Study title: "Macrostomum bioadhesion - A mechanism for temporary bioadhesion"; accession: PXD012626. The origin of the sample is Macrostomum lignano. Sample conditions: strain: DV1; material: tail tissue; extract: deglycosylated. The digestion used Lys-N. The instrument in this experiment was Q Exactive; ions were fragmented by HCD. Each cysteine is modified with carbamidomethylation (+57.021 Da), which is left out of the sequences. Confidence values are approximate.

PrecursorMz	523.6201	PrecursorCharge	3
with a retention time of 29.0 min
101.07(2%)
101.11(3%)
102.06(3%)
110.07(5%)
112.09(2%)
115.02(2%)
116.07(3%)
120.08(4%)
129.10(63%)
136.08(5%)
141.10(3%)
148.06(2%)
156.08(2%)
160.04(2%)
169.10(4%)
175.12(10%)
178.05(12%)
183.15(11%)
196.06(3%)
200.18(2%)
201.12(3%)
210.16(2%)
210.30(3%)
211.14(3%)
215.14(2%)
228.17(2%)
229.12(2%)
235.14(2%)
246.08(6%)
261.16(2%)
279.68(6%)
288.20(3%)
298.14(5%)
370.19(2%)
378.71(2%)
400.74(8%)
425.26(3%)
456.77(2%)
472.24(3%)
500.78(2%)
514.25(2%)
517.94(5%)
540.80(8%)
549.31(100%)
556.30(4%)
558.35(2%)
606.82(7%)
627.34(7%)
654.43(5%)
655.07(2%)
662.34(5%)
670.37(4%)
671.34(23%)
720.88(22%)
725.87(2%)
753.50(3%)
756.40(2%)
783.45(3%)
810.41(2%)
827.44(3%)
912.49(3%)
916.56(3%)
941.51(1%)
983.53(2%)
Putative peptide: KVEDPAEIENRLR, probability 99%
Modifications: none | Chemical formula: C66H113N21O23 | Mass error: +4.2 ppm | Intensity explained: 59% | Cleavages seen: 9 of 12 | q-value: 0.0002 | Order not shown by the fragments: A6-E7, I8-E9, N10-R11
Marked peaks:
a1 101.11
imm E 102.06
imm R-NH3 112.09
internal PA-CO 141.10
internal PA 169.10
y1 175.12
a2 200.18
internal VE-CO 201.12
b2-H2O 210.16
b2-NH3 211.14
b2 228.17
internal VE 229.12
y4^2+ 279.68
y2 288.20
internal PAE 298.14
y6^2+ 400.74
b4 472.24
y8^2+ 500.78
p-NH3^3+ 517.94
y9-NH3^2+ 540.80
y9^2+ 549.31
y4 558.35
y10^2+ 606.82
y11-H2O^2+ 662.34
y5-NH3 670.37
y11^2+ 671.34
y12^2+ 720.88
y6-NH3 783.45
y7-NH3 912.49
y8-NH3 983.53